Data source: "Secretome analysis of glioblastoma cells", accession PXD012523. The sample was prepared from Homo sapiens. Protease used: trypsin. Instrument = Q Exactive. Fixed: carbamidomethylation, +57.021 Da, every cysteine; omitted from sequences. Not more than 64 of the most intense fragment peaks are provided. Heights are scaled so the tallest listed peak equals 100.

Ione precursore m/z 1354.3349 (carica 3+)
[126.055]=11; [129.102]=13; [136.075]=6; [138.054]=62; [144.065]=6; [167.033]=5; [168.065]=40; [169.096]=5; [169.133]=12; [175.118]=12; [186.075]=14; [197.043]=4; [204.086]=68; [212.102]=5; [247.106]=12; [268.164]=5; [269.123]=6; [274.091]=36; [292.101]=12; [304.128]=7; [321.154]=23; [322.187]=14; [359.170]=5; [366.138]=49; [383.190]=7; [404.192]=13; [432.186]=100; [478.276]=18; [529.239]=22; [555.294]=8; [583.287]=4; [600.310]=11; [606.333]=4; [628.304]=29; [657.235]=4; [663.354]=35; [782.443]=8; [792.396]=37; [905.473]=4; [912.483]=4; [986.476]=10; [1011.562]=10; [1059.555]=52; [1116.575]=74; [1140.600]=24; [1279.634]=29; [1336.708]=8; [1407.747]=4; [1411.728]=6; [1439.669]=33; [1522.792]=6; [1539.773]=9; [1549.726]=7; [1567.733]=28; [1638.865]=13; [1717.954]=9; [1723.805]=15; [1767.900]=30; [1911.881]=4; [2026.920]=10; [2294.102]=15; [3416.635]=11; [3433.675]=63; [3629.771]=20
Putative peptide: (+26)-YGGQPVPNFPSKLQVEPAVDTSGVQCYGPGIEGQGVFR [probable]
Modifications: an acetaldehyde adduct on the N-terminus | Error: +1.0 ppm | Intensity explained: 64% | Cleavages seen: 25 of 37 | Taxon: Homo sapiens | Neutral mass: 4059.983 Da | Stretches of unproven order: Y1-G2, P7-F9, P10-L13, P17-V19, T21-S22, G23-V24, P29-G30, G35-V36
Peak assignments: y1 175.118, y2 322.187, y4 478.276, y5 606.333, y6 663.354, y7 792.396, y8 905.473, y10 1059.555, y11 1116.575, y12 1279.634, y13 1439.669, y14 1567.733, y16 1723.805, y18 1911.881, y19 2026.920, y22 2294.102, y32 3433.675, y34 3629.771, b2 247.106, b3 304.128, b4 432.186, b5 529.239, b6 628.304, b9 986.476, b13 1411.728, b14 1539.773, b15 1638.865, b16 1767.900, y14-H2O 1549.726, y32-NH3 3416.635, a4 404.192, a6 600.310, int PA 169.096, int PN 212.102, int PAV 268.164, int PNF 359.170, int PAVD 383.190, int PVPNF 555.294, immonium Y 136.075